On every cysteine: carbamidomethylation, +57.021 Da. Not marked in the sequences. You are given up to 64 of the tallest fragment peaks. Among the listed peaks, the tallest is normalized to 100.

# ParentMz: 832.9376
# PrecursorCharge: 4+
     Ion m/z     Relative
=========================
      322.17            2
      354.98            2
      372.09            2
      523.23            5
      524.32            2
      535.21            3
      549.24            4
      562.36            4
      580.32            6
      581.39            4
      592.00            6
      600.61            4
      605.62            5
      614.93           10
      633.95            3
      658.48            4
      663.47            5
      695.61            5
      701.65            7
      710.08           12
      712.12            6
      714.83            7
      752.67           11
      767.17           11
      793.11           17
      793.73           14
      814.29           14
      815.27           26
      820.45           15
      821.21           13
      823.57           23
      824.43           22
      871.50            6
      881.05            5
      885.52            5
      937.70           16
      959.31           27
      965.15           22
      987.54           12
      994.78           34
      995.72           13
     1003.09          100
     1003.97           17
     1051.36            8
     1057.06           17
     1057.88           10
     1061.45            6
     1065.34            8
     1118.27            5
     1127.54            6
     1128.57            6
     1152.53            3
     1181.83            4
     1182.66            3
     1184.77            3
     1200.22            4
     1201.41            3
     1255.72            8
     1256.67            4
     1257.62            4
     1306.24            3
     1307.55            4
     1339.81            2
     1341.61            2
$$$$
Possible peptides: no peptide assigned
Measured neutral mass: 3327.721 Da

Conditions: This sample is of Arabidopsis thaliana origin. The digestion used trypsin. The mass spectrometer used for acquisition was LTQ Orbitrap Velos. Fragment masses are of low resolution, good to about 0.5 m/z.